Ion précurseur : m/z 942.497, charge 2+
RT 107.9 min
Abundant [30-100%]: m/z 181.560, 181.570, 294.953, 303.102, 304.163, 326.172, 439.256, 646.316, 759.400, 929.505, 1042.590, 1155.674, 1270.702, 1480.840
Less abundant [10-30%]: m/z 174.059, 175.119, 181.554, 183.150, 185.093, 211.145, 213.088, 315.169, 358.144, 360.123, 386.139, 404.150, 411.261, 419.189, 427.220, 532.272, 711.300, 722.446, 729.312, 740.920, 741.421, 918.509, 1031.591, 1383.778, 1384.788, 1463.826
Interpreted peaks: {"y1 +R": 175.119, "y2 +E": 304.163, "y3 +D": 419.189, "y4 +L": 532.272, "y5 +N": 646.316, "y6 +L": 759.400, "y7 +K[Acetyl]": 929.505, "y8 +L": 1042.590, "y9 +L": 1155.674, "y10 +D": 1270.702, "y11 +L": 1383.778, "y12 +P": 1480.840, "y12²⁺": 740.920, "b1 +[Acetyl]-M": 174.059, "b2 +E": 303.102, "b3 +T": 404.150, "b6 +PLD": 729.312, "b3-H2O": 386.139, "b6-H2O": 711.300, "int. PL-CO": 183.150, "int. PL": 211.145, "int. PLD": 326.172, "int. TPLD": 427.220, "int. PLDL": 439.256, "int. PLDLLK[Acetyl]": 722.446, "y12²⁺ M+1": 741.421, "y11 M+1": 1384.788}
Top candidate: [Acetyl]-METPLDLLK[Acetyl]LNLDER, probability 99%
Explained intensity: 76% | Cleavages seen: 14 of 14 | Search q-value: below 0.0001 | Taxon: Saccharomyces cerevisiae | Precursor neutral mass: 1882.979 Da | Residues the ladder does not order: none

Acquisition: Origin (species): Saccharomyces cerevisiae. The study measures how much alanine is wrongly incorporated into yeast proteins when cells express one of 57 alanine tRNAs with altered anticodons. Each strain carries a single-copy plasmid with one tRNA variant under doxycycline induction, and the proteome is analysed by LC-MS/MS to detect substitutions of the codon-specified amino acid by alanine. Conditions of this sample: material: cells; medium: medium lacking leucine and uracil. Protein digestion was performed with trypsin. Spectra were acquired by HCD fragmentation; the instrument was Orbitrap Eclipse.